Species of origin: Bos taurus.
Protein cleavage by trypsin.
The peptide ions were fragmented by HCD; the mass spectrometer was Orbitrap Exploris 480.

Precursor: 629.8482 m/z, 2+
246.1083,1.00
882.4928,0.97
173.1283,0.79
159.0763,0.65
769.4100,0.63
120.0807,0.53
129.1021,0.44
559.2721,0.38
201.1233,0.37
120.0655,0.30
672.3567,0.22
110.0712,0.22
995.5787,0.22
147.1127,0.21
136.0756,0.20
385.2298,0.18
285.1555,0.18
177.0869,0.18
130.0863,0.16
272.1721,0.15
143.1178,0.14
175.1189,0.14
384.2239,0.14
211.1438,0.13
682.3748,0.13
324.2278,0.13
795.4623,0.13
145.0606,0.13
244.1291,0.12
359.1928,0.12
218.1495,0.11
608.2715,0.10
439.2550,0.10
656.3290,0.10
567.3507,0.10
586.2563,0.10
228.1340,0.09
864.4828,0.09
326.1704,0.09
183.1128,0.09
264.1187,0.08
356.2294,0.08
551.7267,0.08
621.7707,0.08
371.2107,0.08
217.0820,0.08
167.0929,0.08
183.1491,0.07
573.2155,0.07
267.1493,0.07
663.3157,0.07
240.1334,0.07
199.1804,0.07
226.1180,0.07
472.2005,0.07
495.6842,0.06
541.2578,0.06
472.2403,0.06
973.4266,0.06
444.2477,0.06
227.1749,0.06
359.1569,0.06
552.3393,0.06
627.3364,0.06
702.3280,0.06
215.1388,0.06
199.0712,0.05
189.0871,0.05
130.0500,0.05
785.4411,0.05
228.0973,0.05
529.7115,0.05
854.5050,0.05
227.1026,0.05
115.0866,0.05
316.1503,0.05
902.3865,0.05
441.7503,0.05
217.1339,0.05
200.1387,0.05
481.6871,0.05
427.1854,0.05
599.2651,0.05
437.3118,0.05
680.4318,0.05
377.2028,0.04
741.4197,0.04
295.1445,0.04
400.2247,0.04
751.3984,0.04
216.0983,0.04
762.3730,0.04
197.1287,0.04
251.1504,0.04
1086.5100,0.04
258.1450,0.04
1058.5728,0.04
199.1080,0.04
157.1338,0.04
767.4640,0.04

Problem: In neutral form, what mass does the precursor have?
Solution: Neutral mass = 2 × (m/z − 1.00728) = 1257.682 Da.

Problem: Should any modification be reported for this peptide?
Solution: No, none to report.

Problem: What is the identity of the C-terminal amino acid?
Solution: T = threonine.

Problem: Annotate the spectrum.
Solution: 120.0655 -> y1 +T | 177.0869 -> y2 +G | 264.1187 -> y3 +S | 377.2028 -> y4 +L | 1058.5728 -> y10 | 201.1233 -> b2 +SL | 316.1503 -> b3 +D | 444.2477 -> b4 +K | 559.2721 -> b5 +D | 656.3290 -> b6 +P | 769.4100 -> b7 +L | 882.4928 -> b8 +L | 441.7503 -> b8++ | 995.5787 -> b9 +L | 159.0763 -> y2-H2O | 246.1083 -> y3-H2O | 359.1928 -> y4-H2O | 183.1128 -> b2-H2O | 541.2578 -> b5-H2O | 751.3984 -> b7-H2O | 864.4828 -> b8-H2O | 173.1283 -> a2 | 145.0606 -> SG internal | 183.1491 -> PL-CO internal | 199.1804 -> LL-CO internal | 211.1438 -> PL internal | 227.1749 -> LL internal | 240.1334 -> LSG-H2O internal | 244.1291 -> DK internal | 258.1450 -> LSG internal | 324.2278 -> PLL internal | 326.1704 -> DPL internal | 359.1569 -> DKD internal | 437.3118 -> PLLL internal | 439.2550 -> DPLL internal | 472.2403 -> LDKD internal

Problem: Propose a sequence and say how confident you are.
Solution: SLDKDPLLLSGT - 99%

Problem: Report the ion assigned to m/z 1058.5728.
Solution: m/z 1058.5728 is due to y10, that is, the last 10 residues (DKDPLLLSGT), charge 1+.

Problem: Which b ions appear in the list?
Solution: b2, b3, b4, b5, b6, b7, b8 and b9.

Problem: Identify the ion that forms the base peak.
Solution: The signal at m/z 246.1083 corresponds to y3-H2O, namely the last 3 residues (SGT), charge 1+ after loss of water.

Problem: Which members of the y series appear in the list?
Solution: y1, y2, y3, y4 and y10.